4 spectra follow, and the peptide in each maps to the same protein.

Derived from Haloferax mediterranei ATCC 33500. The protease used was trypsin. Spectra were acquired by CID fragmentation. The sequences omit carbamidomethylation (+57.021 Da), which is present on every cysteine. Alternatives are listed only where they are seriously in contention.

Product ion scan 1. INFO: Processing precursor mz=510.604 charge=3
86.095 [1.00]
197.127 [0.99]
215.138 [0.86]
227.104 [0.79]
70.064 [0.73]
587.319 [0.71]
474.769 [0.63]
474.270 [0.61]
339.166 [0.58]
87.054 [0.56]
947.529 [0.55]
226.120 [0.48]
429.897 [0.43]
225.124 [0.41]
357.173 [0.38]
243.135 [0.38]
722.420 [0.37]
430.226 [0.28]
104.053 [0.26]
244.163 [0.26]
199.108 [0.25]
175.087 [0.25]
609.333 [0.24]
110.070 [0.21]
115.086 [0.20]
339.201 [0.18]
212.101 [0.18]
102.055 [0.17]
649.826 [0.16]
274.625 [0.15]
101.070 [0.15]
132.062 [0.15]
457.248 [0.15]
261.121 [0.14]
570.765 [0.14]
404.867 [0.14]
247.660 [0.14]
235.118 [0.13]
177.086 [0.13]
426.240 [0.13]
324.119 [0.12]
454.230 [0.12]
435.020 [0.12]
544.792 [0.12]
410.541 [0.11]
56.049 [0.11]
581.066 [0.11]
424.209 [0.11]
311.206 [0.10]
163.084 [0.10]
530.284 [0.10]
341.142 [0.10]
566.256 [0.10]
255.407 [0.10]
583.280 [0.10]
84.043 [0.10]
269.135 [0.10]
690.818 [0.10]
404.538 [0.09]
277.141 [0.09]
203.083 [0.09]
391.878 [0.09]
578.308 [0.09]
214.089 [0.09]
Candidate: EINPEPQLDIHPK 99%
Matched peaks: 70.06 [immonium P], 86.10 [immonium L/I], 101.07 [immonium Q], 102.06 [a1+], 110.07 [immonium H], 199.11 [internal PE-CO], 212.10 [internal NP], 215.14 [a2+], 225.12 [b2-H2O+], 226.12 [internal PQ], 227.10 [internal PE], 235.12 [internal HP], 243.14 [b2+], 244.16 [y2+], 247.66 [y4++], 339.17 [b3-H2O+], 339.20 [internal PQL], 357.17 [b3+], 391.88 [y10+++], 429.90 [y11+++], 454.23 [b4+], 474.27 [y8++], 474.77 [y8++ isotope], 530.28 [y9-NH3++], 566.26 [b5-NH3+], 578.31 [y10-H2O++], 583.28 [b5+], 587.32 [y10++], 609.33 [y5+], 722.42 [y6+], 947.53 [y8+]

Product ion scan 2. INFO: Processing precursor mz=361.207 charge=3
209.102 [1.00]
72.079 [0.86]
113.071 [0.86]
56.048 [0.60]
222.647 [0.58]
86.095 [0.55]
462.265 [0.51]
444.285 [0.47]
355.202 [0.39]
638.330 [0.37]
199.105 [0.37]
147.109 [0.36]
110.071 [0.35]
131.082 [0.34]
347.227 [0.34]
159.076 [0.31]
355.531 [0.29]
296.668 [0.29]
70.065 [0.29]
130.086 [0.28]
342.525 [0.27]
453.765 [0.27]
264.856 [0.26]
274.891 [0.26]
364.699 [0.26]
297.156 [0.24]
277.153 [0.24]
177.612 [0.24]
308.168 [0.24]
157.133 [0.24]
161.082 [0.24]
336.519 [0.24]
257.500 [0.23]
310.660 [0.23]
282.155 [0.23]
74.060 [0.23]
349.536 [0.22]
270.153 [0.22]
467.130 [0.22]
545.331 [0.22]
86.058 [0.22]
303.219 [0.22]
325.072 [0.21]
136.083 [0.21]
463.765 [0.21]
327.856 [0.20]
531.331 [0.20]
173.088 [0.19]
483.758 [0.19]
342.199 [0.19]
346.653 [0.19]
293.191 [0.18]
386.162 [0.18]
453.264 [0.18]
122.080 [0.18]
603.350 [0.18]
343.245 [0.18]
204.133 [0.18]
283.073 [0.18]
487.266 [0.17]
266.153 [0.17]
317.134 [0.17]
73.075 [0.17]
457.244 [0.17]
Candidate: GTAHLGTPTVK 95%
Matched peaks: 70.07 [immonium P], 72.08 [immonium V], 74.06 [y1++], 86.10 [immonium L/I], 110.07 [immonium H], 130.09 [y1-NH3+], 131.08 [a2+], 159.08 [b2+], 222.65 [y4++], 310.66 [b7-H2O++], 342.20 [y10+++], 347.23 [y3+], 355.20 [parent-H2O+++], 355.53 [parent-NH3+++], 444.29 [y4+], 453.26 [y9-H2O++], 462.27 [y9++], 545.33 [y5+], 638.33 [b7+]

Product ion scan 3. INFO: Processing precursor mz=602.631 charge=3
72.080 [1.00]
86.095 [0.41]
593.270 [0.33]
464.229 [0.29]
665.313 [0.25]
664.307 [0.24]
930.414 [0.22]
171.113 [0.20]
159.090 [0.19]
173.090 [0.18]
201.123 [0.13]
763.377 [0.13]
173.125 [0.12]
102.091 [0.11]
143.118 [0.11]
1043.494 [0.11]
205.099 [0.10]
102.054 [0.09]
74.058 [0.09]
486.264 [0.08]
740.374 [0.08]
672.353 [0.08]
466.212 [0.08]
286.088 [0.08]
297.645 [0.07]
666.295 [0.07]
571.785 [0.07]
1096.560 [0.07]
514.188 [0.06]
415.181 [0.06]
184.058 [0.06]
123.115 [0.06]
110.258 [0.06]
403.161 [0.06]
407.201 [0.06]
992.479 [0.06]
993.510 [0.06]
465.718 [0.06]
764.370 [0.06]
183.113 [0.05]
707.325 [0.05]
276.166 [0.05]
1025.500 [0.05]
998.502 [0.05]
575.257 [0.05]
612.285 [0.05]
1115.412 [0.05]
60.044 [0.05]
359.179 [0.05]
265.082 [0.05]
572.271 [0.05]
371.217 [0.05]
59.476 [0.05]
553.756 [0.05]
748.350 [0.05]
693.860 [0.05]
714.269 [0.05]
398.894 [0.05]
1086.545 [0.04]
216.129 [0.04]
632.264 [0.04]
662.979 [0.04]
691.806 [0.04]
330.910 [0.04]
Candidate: VTWDEALDLVAEGMTR 99%
Matched peaks: 72.08 [immonium V], 86.10 [immonium L/I], 102.05 [immonium E], 143.12 [internal VA-CO], 159.09 [immonium W], 171.11 [internal VA], 173.13 [a2+], 183.11 [b2-H2O+], 201.12 [b2+], 276.17 [y2+], 403.16 [internal TWD], 464.23 [y4+], 575.26 [y5-H2O+], 593.27 [y5+], 664.31 [y6+], 763.38 [y7+], 930.41 [b8+], 1025.50 [b9-H2O+], 1043.49 [b9+]

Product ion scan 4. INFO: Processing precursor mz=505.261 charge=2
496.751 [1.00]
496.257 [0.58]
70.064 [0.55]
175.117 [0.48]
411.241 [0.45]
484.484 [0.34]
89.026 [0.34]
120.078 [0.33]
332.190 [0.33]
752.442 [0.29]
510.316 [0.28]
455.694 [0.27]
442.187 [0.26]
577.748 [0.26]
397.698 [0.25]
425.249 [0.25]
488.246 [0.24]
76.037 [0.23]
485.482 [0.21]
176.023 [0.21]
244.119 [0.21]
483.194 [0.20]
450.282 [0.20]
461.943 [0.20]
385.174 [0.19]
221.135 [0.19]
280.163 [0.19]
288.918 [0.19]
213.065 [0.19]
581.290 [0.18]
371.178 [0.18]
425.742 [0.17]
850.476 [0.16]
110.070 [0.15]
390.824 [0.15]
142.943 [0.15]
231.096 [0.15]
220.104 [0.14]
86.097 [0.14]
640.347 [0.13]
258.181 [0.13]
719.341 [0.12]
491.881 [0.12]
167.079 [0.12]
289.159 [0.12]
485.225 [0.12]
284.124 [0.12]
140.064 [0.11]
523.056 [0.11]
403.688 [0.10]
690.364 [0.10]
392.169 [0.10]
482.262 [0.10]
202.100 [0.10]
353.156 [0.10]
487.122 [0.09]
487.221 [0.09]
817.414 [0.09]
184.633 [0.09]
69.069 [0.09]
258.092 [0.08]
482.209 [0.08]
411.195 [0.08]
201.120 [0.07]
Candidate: CPLEVHVR 90%
Matched peaks: 70.06 [immonium P], 86.10 [immonium L/I], 110.07 [immonium H], 175.12 [y1+], 258.09 [b2+], 371.18 [b3+], 411.24 [y3+], 425.25 [y7++], 482.21 [b4-H2O+], 496.26 [parent-H2O++], 496.75 [parent-NH3++], 510.32 [y4+], 752.44 [y6+], 817.41 [b7-H2O+]

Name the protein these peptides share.
Dimethyl sulfoxide reductase (dmsA, I3R6N6).

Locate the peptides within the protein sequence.
CPLEVHVR (71-78), VTWDEALDLVAEGMTR (143-158), GTAHLGTPTVK (628-638), EINPEPQLDIHPK (710-722).

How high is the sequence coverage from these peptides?
Covered residues: 48/829 (6%).